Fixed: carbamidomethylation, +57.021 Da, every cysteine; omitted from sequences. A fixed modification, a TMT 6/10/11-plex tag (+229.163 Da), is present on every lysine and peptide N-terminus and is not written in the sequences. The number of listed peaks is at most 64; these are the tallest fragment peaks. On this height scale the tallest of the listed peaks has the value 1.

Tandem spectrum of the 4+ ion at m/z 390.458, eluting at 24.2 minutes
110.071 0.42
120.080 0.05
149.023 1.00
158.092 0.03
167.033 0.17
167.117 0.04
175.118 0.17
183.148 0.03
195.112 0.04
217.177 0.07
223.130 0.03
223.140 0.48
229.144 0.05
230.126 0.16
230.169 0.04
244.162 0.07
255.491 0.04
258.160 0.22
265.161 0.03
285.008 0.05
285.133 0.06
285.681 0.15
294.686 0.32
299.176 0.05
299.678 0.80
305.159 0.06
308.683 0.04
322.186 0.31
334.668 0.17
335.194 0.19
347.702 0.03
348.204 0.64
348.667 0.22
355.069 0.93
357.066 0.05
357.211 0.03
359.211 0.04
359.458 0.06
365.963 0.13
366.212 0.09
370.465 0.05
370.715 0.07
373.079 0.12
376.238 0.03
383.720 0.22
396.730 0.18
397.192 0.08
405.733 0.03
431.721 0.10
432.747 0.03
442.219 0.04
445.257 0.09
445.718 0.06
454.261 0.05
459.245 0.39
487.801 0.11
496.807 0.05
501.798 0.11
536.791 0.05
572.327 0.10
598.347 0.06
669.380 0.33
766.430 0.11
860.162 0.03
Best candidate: ERT(ph)PPPLHFR
Chance of being right: 99%
Chemical formula: C65[13C]4H109N19[15N]O19P | Monoisotopic mass: 1557.8020 Da
Assigned peaks: 299.678 is b3-H3PO4++, 348.204 is b4-H3PO4++, 110.071 is immonium H, 459.245 is y3, 669.380 is y5, 322.186 is y2, 258.160 is b2++, 348.667 is b3++, 383.720 is y6++, 335.194 is y5++, 396.730 is b5-H3PO4++, 175.118 is y1, 230.126 is y3++, 365.963 is prec-H3PO4++++, 766.430 is y6, 501.798 is b7-H3PO4++, 572.327 is y4, 366.212 is prec-H3PO4++++ isotope, 445.257 is b6-H3PO4++, 397.192 is b4++, 285.133 is HF internal, 305.159 is y2-NH3, 445.718 is b5++, 598.347 is b3-H3PO4, 120.080 is immonium F, 230.169 is cleaved tag, 195.112 is PP internal, 359.211 is b1, 442.219 is y3-NH3, 167.117 is PP-CO internal, 158.092 is y1-NH3

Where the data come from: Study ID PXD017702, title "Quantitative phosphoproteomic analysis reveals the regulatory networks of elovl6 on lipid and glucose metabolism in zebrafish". Origin (species): Danio rerio. The sample: material: liver; extract: IMAC phosphopeptide enrichment; tmt mix: wild type and elovl6 knockout livers. The peptides result from digestion with trypsin. Instrument used: Q Exactive Plus. Fragmentation used: HCD.